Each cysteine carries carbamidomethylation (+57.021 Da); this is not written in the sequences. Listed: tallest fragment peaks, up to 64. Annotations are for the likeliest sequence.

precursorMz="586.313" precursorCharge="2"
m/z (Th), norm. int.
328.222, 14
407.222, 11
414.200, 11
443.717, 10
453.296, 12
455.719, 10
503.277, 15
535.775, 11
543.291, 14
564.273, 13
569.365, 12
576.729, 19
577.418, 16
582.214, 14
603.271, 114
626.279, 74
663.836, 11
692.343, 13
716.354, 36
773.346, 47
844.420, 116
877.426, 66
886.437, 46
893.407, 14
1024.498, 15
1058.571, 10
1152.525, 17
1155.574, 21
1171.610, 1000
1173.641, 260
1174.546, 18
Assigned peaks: no ion series assigned
Top hit: no peptide assigned
Precursor neutral mass: 1170.611 Da

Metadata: The sample originates from Mus musculus. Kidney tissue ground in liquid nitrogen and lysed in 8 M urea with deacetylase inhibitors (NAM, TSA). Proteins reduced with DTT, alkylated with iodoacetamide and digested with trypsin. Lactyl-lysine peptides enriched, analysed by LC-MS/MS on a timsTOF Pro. The proteins were cleaved with trypsin. The spectra were recorded on timsTOF Pro. Processing: isotope clusters collapsed and converted to charge 1; other peaks left as measured.